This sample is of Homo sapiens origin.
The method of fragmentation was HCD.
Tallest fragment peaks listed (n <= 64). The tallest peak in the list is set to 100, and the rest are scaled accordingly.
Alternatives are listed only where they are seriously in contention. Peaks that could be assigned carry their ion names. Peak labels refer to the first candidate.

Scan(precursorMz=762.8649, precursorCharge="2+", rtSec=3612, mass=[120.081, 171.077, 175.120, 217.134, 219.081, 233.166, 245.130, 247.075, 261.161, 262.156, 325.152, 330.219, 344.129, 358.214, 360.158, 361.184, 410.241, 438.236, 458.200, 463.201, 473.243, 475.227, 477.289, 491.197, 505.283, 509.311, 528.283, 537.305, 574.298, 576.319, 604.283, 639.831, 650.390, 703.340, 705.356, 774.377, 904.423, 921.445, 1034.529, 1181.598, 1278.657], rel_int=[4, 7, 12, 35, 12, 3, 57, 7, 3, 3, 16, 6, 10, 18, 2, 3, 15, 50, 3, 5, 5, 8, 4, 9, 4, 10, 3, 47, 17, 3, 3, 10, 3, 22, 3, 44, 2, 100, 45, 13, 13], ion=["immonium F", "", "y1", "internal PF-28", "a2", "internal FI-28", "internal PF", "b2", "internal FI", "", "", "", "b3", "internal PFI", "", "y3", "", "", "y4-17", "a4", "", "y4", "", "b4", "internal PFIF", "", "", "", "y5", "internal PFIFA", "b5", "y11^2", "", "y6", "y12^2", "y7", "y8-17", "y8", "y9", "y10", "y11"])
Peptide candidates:
  DMPFIFAEVNADR, almost certain, 99%
Protein: Protein-glutamine gamma-glutamyltransferase E (TGM3, Q08188); Position in protein: 385-397; Protein's organism: Homo sapiens